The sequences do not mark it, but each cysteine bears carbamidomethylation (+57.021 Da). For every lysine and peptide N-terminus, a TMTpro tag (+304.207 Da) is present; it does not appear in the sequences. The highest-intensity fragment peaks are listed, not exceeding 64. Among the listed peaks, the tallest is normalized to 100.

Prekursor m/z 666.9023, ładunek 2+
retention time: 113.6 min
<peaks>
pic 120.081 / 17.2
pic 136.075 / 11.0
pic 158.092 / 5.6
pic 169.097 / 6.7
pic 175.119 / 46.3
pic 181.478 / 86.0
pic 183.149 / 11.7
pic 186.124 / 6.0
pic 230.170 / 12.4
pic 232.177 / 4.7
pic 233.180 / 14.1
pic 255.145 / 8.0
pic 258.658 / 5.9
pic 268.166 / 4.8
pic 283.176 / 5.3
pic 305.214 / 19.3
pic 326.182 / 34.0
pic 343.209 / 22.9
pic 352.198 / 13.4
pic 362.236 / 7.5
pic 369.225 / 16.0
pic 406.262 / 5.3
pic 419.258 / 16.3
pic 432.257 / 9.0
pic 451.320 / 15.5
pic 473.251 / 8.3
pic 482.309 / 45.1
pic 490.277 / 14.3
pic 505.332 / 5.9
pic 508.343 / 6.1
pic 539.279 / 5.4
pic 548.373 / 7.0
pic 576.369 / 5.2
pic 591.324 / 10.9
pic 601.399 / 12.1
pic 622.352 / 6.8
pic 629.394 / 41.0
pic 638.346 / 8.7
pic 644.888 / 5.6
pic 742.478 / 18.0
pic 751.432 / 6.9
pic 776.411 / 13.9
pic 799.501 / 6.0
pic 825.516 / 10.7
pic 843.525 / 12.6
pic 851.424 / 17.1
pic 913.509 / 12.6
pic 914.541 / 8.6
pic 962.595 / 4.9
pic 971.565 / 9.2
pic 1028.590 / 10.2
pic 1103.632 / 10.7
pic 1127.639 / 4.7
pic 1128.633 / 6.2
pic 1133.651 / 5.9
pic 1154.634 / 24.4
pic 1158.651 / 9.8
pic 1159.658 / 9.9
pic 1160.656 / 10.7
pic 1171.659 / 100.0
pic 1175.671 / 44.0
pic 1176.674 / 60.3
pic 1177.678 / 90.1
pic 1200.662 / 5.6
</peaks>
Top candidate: GGPILTFPAR, very high, 99%
Modified residues: only the fixed ones; Elemental formula: C56[13C]7H102N14[15N]2O15; Theoretical neutral mass: 1331.7886 Da; Mass error: +1.1 ppm; Share of listed intensity explained: 29%; Backbone bonds with an ion: 7 of 9
Peak annotations: 120.081 = F immonium, 158.092 = y1-NH3, 175.119 = y1, 268.166 = int(GPI), 305.214 = whole tag, 326.182 = y3-NH3, 343.209 = y3, 362.236 = b1, 419.258 = b2, 473.251 = y4-NH3, 490.277 = y4, 591.324 = y5, 601.399 = a4, 629.394 = b4, 742.478 = b5, 825.516 = b6-H2O, 843.525 = b6, 914.541 = y8, 971.565 = y9

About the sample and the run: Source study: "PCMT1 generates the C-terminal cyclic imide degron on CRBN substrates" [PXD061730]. Species listed for the study: Homo sapiens and Mus musculus. Recorded for this sample: run type: fraction series; material: hippocampus; tmt channels: wild type and Crbn knockout mice (4 each); fraction: 4. Protease: trypsin. The measurements used Orbitrap Eclipse as the mass spectrometer and HCD for fragmentation.